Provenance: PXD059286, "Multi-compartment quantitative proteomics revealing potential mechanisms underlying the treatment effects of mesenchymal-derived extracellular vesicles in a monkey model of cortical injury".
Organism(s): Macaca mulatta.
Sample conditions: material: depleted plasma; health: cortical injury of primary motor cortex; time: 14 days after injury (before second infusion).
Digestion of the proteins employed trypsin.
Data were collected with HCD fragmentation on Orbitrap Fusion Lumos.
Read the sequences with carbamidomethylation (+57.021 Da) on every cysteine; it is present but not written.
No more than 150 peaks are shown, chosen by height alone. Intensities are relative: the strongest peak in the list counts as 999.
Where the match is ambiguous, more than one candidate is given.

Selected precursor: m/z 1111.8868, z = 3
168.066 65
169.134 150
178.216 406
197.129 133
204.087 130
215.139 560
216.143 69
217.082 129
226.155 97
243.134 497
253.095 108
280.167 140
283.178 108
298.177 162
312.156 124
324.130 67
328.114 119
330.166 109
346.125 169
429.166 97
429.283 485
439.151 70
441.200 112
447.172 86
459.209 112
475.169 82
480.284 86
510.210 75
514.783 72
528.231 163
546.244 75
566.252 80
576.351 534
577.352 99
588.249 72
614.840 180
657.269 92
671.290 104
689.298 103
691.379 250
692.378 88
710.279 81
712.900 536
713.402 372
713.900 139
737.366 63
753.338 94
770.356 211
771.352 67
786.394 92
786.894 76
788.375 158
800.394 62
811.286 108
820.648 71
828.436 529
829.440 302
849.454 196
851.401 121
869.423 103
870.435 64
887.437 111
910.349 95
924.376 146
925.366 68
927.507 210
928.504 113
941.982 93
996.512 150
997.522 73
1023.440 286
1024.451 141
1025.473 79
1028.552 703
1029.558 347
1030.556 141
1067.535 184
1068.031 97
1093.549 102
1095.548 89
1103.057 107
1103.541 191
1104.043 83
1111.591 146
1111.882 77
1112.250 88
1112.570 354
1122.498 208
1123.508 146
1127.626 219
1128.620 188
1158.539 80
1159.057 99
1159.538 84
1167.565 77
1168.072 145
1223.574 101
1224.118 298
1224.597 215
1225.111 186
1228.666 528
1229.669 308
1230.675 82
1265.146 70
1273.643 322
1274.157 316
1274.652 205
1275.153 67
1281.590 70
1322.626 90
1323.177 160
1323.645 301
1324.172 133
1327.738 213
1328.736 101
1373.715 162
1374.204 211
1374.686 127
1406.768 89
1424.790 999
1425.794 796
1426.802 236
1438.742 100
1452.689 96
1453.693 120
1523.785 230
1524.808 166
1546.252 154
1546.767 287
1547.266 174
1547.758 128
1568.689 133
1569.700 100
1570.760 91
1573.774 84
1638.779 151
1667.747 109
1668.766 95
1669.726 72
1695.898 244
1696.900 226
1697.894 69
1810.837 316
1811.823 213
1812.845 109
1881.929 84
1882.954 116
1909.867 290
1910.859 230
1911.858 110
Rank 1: LESEETVVLEAHDAN[+0.9840]GDVPVTVTVHDFPGKK (very likely)
Molecular formula: C146H229N37O52; Monoisotopic mass: 3332.6412 Da; Precursor mass error: -0.8 ppm; Explained intensity: 62%; Cleavages seen: 22 of 30; Measured neutral mass: 3332.639 Da
Annotated peaks: 169.134 [int VP-CO] | 197.129 [int VP] | 215.139 [a2] | 216.143 [a2 isotope] | 217.082 [int ES] | 243.134 [b2] | 253.095 [int HD] | 280.167 [y5-NH3++] | 283.178 [int PGK] | 298.177 [int PVT] | 312.156 [b3-H2O] | 324.130 [int AHD] | 328.114 [int ESE-H2O] | 330.166 [b3] | 346.125 [int ESE] | 429.283 [y4] | 441.200 [b4-H2O] | 447.172 [int SEET] | 459.209 [b4] | 475.169 [int ESEE] | 514.783 [y9++] | 576.351 [y5] | 577.352 [y5 isotope] | 588.249 [b5] | 614.840 [y11++] | 671.290 [b6-H2O] | 689.298 [b6] | 691.379 [y6] | 692.378 [y6 isotope] | 712.900 [y13++] | 713.402 [y13++ isotope] | 713.900 [y13++ 2nd isotope] | 770.356 [b7-H2O] | 788.375 [b7] | 828.436 [y7] | 829.440 [y7 isotope] | 869.423 [b8-H2O] | 887.437 [b8] | 927.507 [y8] | 928.504 [y8 isotope] | 1028.552 [y9] | 1029.558 [y9 isotope] | 1030.556 [y9 2nd isotope] | 1067.535 [y20++] | 1068.031 [y20++ isotope] | 1103.057 [y21++] | 1111.882 [parent+++] | 1127.626 [y10] | 1128.620 [y10 isotope] | 1159.057 [y22-NH3++] | 1167.565 [y22++] | 1168.072 [y22++ isotope] | 1224.118 [y23++] | 1228.666 [y11] | 1229.669 [y11 isotope] | 1230.675 [y11 2nd isotope] | 1265.146 [y24-NH3++] | 1273.643 [y24++] | 1323.177 [y25++] | 1327.738 [y12] | 1328.736 [y12 isotope] | 1373.715 [y26++] | 1406.768 [y13-H2O] | 1424.790 [y13] | 1425.794 [y13 isotope] | 1426.802 [y13 2nd isotope] | 1452.689 [b13] | 1453.693 [b13 isotope] | 1546.252 [y29++] | 1695.898 [y16] | 1696.900 [y16 isotope] | 1697.894 [y16 2nd isotope] | 1909.867 [b18] | 1910.859 [b18 isotope] | 1911.858 [b18 2nd isotope]